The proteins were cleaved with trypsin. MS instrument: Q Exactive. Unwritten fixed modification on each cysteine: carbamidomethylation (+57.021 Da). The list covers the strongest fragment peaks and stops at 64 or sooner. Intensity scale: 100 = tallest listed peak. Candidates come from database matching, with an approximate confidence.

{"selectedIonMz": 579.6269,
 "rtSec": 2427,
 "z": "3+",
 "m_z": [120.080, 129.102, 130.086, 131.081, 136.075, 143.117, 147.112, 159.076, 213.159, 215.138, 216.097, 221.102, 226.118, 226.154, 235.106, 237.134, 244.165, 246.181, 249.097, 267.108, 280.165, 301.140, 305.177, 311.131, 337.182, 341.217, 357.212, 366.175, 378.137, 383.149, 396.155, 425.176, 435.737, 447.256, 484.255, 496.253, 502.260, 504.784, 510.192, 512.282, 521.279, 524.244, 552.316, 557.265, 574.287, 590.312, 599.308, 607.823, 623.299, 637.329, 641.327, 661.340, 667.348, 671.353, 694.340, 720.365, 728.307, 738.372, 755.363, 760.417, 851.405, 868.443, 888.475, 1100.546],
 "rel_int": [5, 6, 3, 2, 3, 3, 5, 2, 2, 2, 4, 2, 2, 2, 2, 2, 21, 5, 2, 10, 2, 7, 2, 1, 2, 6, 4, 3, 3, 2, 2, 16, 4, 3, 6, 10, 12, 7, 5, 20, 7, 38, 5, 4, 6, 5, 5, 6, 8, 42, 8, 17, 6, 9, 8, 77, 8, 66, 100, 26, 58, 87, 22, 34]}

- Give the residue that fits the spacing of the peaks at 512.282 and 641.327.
  It works out to 129.045, which fits glutamate (E) (residue mass 129.043).

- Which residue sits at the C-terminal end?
  That is lysine (K).

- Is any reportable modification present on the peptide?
  No modifications to list.

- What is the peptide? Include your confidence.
  SAEHVLTMLNEHEVK
Estimated confidence: secure, 99%
Lower-ranked matches: none in contention

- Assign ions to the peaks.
  755.36 = y6+, 868.44 = y7+, 720.37 = b7-H2O+, 738.37 = b7+, 851.41 = b8-H2O+, 637.33 = b6+, 524.24 = b5+, 1100.55 = y9+, 512.28 = y4+, 425.18 = b4+, 496.25 = a5+, 267.11 = int(EH), 641.33 = y5+, 129.10 = y1-H2O+, 147.11 = y1+, 246.18 = y2+, 510.19 = int(NEHE), 357.21 = y3-H2O+, 366.18 = int(EHV), 130.09 = y1-NH3+, 249.10 = int(EH-H2O), 159.08 = b2+, 215.14 = int(LT), 237.13 = int(HV), 131.08 = a2+, 213.16 = int(VL)

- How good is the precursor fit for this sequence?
  From the calculated m/z, 579.6260, an error of +1.5 ppm follows.

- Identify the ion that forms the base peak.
  m/z: 755.363 | Ion: y6+ | Description: the last 6 residues (NEHEVK), charge 1+

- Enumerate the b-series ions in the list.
  b2, b4, b5, b6 and b7.

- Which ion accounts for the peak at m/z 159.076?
  Peak at m/z 159.076, assigned b2+: the first 2 residues (SA), charge 1+.